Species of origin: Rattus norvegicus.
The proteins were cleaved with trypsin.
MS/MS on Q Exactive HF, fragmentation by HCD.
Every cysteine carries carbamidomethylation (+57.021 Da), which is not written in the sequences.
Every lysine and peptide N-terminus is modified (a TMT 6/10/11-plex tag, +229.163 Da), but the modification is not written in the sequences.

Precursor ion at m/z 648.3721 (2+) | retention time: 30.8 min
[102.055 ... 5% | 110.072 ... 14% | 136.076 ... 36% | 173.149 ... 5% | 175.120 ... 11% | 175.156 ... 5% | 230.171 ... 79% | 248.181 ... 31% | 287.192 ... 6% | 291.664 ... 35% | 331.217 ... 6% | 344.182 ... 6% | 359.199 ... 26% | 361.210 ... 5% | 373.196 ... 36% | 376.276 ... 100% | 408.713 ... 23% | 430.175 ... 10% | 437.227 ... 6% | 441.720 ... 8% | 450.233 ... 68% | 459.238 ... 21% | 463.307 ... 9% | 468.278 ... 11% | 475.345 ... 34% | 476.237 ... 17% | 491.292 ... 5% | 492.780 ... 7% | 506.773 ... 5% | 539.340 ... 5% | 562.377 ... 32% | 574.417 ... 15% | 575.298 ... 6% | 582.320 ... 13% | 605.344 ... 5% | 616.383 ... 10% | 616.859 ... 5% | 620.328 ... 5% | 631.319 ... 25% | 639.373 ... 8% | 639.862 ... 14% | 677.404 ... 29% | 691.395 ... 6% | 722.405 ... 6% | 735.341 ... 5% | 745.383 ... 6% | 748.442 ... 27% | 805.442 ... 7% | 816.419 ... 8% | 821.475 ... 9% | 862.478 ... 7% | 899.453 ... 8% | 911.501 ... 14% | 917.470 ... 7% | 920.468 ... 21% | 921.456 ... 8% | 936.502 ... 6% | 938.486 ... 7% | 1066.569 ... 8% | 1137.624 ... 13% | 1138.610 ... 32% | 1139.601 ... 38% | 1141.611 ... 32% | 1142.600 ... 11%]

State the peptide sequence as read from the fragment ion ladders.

The precursor has m/z 648.3721 and charge 2+, which gives a neutral mass of 1294.730 Da.

y series | from C-terminus | start H2O + H+ (19.018):
y1 376.276: +357.258 = K(+229.16)
y3 605.344: +229.068 = maybe D + N; order not shown
y? 862.478: +257.134 = maybe A + W, or R + T; order not shown
Last y ion to whole peptide (MH+): 433.26 = maybe F + G, after taking off the terminal +229.16; order not shown

For the b series, read from the N-terminus and start from a proton (1.007):
b1 287.192: +286.185 = G with the terminal +229.16
b? 691.395: +404.203 = an unread stretch
b? 805.442: +114.047 = N
b? 920.468: +115.026 = D
Difference between MH+ less water and the last b ion: 357.26 = K(+229.16)

Given the precursor mass, the b ion at 287.192 and the y ion at 862.478 break bonds that are 147.07 apart: F

These singly charged ions give only part of the sequence: GF[257.134 Da]NDK.

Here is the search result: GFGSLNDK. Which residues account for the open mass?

The gap of 257.134 is GSL, calculated 257.138.
Total: 1294.729 Da calculated, 1294.730 Da from the precursor.

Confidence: near certain, 98%
Peak identities: 376.276 -> y1 +K, 605.344 -> y3 +ND, 862.478 -> y6 +GSL, 287.192 -> b1 +G, 691.395 -> b5, 805.442 -> b6 +N, 920.468 -> b7 +D, 639.373 -> prec-H2O^2, 639.862 -> prec-NH3^2, 230.171 -> whole tag